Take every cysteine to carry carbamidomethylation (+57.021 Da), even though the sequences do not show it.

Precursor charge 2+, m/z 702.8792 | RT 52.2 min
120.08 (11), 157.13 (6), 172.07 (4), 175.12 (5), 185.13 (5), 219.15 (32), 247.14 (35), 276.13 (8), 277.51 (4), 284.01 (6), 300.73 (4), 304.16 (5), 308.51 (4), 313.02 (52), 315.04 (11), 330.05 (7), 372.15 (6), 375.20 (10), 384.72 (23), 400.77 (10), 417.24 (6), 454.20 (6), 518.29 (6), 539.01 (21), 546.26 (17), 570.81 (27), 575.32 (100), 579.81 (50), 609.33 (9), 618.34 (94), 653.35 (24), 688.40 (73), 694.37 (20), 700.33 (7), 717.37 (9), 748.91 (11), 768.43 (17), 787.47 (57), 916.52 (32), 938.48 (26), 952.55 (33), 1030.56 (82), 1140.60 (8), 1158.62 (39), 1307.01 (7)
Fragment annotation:
m/z 175.12: y1 +R
m/z 304.16: y2 +Q[Deamidated]
m/z 417.24: y3 +L
m/z 518.29: y4 +T
m/z 575.32: y5 +G
m/z 688.40: y6 +L
m/z 787.47: y7 +V
m/z 916.52: y8 +E
m/z 1030.56: y9 +N
m/z 1158.62: y10 +Q
m/z 579.81: y10^2
m/z 653.35: y11^2 +F
m/z 247.14: b2 +VF
m/z 375.20: b3 +Q
m/z 717.37: b6 +NEV
m/z 1140.60: y10-H2O
m/z 570.81: y10-H2O^2
m/z 700.33: b6-NH3
m/z 219.15: a2
m/z 694.37: precursor-NH3^2
m/z 276.13: internal FQ
m/z 372.15: internal QNE
m/z 120.08: immonium F
Match: VFQNEVLGTLQ[Deamidated]R (prob. 99%)
Precursor mass error: +2.1 ppm | Bond coverage: 11 of 11 | Protein's organism: Homo sapiens | Order taken from the database: none

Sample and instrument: The sample originates from Homo sapiens. Proteolytic enzyme: trypsin. Fragmentation used: HCD.